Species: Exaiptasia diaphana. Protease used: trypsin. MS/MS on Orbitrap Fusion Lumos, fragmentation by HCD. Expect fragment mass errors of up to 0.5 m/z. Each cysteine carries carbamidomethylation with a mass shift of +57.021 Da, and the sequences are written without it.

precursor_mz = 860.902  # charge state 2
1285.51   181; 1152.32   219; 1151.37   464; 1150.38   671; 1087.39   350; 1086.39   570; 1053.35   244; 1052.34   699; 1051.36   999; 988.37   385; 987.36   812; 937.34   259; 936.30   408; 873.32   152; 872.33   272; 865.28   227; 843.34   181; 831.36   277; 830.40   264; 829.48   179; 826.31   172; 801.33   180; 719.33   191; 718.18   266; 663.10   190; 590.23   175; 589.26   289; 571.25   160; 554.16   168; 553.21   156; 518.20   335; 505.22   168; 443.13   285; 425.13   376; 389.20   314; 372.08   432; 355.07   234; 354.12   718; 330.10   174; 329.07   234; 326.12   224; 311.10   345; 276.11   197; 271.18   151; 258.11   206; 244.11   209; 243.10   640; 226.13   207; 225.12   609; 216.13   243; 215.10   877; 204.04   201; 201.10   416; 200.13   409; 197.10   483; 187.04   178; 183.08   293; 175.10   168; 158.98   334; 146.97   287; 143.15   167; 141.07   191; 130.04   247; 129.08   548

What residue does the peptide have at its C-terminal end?
Lysine, written K.

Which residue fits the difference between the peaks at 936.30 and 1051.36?
The spacing comes out at 115.06. That corresponds to aspartate (D), residue mass 115.03.

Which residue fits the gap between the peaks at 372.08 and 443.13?
Taking the difference yields 71.05, in agreement with alanine (A), residue mass 71.04.

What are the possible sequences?
ELEAQVDAM[Oxidation]EAELEK, probability 99%

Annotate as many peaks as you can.
y1 146.97; y2 276.11; y3 389.20; y4 518.20; y5 589.26; y6 718.18; y7 865.28; y8 936.30; y9 1051.36; y10 1150.38; b2 243.10; b3 372.08; b4 443.13; y1-H2O 129.08; y2-H2O 258.11; b2-H2O 225.12; b3-H2O 354.12; b4-H2O 425.13; b5-H2O 553.21; b5-NH3 554.16; a2 215.10; b5 or y5-H2O 571.25; b3-H2O iso1 355.07; y8 iso1 937.34; y9 iso1 1052.34; y10 iso1 1151.37

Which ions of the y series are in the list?
y1, y2, y3, y4, y5, y6, y7, y8, y9 and y10.

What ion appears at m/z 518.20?
You are looking at y4 at m/z 518.20, which corresponds to the last 4 residues (ELEK), charge 1+.

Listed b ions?
b2, b3 and b4.